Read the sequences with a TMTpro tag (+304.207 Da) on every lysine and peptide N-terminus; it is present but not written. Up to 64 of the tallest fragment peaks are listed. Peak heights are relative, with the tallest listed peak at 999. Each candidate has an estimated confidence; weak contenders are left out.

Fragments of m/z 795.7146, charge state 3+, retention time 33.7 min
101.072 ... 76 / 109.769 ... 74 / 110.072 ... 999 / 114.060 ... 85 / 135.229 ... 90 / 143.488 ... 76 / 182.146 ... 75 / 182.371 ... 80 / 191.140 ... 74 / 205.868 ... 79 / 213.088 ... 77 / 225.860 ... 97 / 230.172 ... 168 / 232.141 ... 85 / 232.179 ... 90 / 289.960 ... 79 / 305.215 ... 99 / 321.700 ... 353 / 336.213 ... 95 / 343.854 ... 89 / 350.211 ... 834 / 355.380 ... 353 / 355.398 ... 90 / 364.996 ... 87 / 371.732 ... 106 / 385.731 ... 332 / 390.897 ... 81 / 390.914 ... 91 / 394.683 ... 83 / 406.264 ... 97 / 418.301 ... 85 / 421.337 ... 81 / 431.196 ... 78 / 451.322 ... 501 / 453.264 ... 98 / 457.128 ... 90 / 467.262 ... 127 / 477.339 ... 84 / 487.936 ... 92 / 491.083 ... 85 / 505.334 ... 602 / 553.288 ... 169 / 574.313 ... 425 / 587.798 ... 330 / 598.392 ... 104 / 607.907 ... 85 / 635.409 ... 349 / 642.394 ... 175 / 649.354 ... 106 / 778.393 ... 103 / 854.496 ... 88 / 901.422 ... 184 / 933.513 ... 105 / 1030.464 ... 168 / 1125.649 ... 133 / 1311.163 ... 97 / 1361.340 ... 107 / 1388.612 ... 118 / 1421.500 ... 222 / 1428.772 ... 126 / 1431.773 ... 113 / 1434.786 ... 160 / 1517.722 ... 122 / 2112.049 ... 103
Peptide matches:
1) SLHGAYGDSVEEM[Oxidation]DWGVGR - 90%
PTMs: oxidation on M13
Molecular formula: C96[13C]7H154N26[15N]2O35S
Precursor mass error: +8.0 ppm
Matched intensity: 48%
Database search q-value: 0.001
Organism: Mus musculus
Explained peaks:
101.072 ... 76 = n/a / 109.769 ... 74 = n/a / 110.072 ... 999 = Imm-H / 114.060 ... 85 = n/a / 135.229 ... 90 = n/a / 143.488 ... 76 = n/a / 182.146 ... 75 = n/a / 182.371 ... 80 = n/a / 191.140 ... 74 = n/a / 205.868 ... 79 = n/a / 213.088 ... 77 = n/a / 225.860 ... 97 = n/a / 230.172 ... 168 = n/a / 232.141 ... 85 = y2 / 232.179 ... 90 = n/a / 289.960 ... 79 = n/a / 305.215 ... 99 = whole tag / 321.700 ... 353 = b3 2+ / 336.213 ... 95 = n/a / 343.854 ... 89 = n/a / 350.211 ... 834 = b4 2+ / 355.380 ... 353 = n/a / 355.398 ... 90 = n/a / 364.996 ... 87 = n/a / 371.732 ... 106 = n/a / 385.731 ... 332 = b5 2+ / 390.897 ... 81 = n/a / 390.914 ... 91 = n/a / 394.683 ... 83 = n/a / 406.264 ... 97 = n/a / 418.301 ... 85 = n/a / 421.337 ... 81 = n/a / 431.196 ... 78 = n/a / 451.322 ... 501 = n/a / 453.264 ... 98 = n/a / 457.128 ... 90 = n/a / 467.262 ... 127 = b6 2+ / 477.339 ... 84 = a2 / 487.936 ... 92 = n/a / 491.083 ... 85 = n/a / 505.334 ... 602 = b2 / 553.288 ... 169 = b8 2+ / 574.313 ... 425 = y5 / 587.798 ... 330 = b9-H2O 2+ / 598.392 ... 104 = n/a / 607.907 ... 85 = n/a / 635.409 ... 349 = n/a / 642.394 ... 175 = b3 / 649.354 ... 106 = n/a / 778.393 ... 103 = n/a / 854.496 ... 88 = n/a / 901.422 ... 184 = y8-CH4SO / 933.513 ... 105 = b6 / 1030.464 ... 168 = y9-CH4SO / 1125.649 ... 133 = n/a / 1311.163 ... 97 = n/a / 1361.340 ... 107 = n/a / 1388.612 ... 118 = y13-CH4SO / 1421.500 ... 222 = n/a / 1428.772 ... 126 = n/a / 1431.773 ... 113 = n/a / 1434.786 ... 160 = n/a / 1517.722 ... 122 = n/a / 2112.049 ... 103 = n/a

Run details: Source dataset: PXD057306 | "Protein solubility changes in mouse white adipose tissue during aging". The sample analysed here came from Mus musculus. Recorded for this sample: run type: fraction series; material: white adipose tissue; fraction: basic pH reverse phase fraction 26. Enzymatic digestion was performed using trypsin. Fragmentation was carried out by HCD, with Q Exactive HF as the instrument.